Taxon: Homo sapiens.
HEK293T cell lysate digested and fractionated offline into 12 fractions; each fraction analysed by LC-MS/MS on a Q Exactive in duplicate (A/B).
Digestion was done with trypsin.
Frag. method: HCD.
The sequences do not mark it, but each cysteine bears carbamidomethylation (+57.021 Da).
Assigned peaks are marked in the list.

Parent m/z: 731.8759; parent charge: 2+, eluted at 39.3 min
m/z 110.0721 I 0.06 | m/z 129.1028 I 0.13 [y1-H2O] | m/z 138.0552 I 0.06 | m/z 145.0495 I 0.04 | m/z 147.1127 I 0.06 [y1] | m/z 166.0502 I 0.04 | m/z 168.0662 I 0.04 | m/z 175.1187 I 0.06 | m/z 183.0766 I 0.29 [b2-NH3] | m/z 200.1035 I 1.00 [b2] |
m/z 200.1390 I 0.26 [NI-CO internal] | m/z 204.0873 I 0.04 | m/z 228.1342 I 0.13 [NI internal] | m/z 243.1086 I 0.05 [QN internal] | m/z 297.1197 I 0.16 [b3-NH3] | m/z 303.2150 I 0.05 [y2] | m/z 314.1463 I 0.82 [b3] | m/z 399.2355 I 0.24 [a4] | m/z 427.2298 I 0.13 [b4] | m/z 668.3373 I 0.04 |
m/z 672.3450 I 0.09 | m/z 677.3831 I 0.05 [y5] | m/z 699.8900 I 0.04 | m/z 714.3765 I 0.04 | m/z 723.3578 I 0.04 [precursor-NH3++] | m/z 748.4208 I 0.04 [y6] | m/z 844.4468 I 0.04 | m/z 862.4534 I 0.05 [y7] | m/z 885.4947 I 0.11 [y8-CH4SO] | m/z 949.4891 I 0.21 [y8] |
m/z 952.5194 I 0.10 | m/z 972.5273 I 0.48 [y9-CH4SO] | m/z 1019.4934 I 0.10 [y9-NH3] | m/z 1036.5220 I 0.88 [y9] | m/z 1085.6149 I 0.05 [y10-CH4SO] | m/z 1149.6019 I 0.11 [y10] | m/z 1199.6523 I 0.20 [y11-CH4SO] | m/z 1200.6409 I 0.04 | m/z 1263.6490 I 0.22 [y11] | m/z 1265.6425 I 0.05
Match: AQNISSNANM[Oxidation]LRK
Probability: 99%
Chemical formula: C58H103N21O21S; Theoretical neutral mass: 1461.7358 Da; Mass error: +1.0 ppm; Intensity explained: 89%; Source protein: Cytoskeleton-associated protein 5 (CKAP5, Q14008); Neutral mass: 1461.737 Da